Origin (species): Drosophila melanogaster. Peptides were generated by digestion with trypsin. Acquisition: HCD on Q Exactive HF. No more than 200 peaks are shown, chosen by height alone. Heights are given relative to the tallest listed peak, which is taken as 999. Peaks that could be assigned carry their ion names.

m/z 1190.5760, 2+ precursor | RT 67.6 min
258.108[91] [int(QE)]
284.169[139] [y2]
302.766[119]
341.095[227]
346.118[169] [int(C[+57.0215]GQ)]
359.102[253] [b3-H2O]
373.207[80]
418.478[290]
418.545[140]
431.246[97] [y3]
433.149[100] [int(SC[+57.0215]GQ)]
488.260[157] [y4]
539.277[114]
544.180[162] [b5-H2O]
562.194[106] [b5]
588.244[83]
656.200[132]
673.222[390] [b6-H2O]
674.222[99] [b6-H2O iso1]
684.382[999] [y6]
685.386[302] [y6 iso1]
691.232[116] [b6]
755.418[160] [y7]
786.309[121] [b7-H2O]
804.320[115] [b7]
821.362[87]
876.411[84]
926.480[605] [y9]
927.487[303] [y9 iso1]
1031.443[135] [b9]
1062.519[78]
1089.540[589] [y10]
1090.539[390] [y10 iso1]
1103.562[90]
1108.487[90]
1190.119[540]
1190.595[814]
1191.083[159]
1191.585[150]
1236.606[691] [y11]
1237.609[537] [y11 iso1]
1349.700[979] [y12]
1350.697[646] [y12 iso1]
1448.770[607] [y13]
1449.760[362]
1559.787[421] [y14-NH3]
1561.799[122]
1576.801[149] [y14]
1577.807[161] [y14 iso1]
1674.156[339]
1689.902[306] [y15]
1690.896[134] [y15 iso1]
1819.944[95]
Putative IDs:
  ESC[+57.0215]GQELQVLFYGNAPVGFHK [0.99]
Mods: carbamidomethylation on C3; Theoretical neutral mass: 2379.1318 Da; Explained intensity: 71%; Bonds covered: 13 of 20; From protein: Large ribosomal subunit protein mL46 (mRpL46, Q9W086); Protein's organism: Drosophila melanogaster; Measured neutral mass: 2379.137 Da; Stretches of unproven order: E1-Q5, G13-N14, P16-V17, H20-K21